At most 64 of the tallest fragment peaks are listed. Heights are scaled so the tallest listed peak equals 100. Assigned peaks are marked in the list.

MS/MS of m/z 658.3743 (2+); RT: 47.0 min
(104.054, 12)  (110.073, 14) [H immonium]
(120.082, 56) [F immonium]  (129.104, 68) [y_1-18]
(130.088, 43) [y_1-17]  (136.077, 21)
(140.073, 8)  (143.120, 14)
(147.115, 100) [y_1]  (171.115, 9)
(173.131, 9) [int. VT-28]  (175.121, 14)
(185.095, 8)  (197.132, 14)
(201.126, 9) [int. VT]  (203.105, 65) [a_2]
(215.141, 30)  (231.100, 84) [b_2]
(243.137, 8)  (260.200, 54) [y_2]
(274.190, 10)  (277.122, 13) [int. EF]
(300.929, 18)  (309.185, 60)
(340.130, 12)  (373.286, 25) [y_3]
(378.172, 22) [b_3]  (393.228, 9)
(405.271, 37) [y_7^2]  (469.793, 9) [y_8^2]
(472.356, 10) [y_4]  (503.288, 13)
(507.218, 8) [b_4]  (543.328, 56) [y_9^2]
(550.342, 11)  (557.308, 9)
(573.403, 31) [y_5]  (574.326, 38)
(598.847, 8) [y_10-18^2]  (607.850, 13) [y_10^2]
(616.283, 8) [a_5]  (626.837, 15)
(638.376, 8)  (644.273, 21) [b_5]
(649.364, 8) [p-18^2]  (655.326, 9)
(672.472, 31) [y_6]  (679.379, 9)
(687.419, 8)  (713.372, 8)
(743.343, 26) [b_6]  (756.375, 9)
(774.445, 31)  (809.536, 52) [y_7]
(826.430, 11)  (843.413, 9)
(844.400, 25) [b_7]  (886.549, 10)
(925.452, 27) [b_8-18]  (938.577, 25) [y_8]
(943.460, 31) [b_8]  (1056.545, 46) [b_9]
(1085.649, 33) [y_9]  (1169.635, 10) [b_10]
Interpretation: TEFEHVTVLLK (almost certain, 99%)
Modified residues: none
Molecular formula: C61H98N14O18
Precursor mass error: +11.9 ppm
Cleavages seen: 10 of 10

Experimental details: The protease here was trypsin. Instrument: Q Exactive HF-X; fragmentation: HCD.